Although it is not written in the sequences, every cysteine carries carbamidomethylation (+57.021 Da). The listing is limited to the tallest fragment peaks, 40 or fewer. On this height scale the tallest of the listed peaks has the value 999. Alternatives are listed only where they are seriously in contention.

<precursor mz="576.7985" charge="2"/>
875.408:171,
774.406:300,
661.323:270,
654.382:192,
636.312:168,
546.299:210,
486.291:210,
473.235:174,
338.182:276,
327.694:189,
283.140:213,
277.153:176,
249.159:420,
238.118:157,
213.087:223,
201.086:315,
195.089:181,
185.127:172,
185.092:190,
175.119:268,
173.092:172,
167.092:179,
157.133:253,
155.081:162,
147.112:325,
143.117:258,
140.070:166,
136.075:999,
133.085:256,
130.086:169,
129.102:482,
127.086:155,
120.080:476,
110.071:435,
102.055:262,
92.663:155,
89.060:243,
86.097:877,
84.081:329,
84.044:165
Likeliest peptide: not identified

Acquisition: Species: Homo sapiens. Salivary proteins methanol/chloroform precipitated, FASP trypsin digestion, C18 desalting; nanoLC C18 (60 min 6-40% acetonitrile gradient) on Q Exactive Orbitrap, top-10 data-dependent acquisition, positive mode. Sample details: material: saliva. Proteolysis was carried out with trypsin. The instrument was Q Exactive, and the fragmentation method was HCD.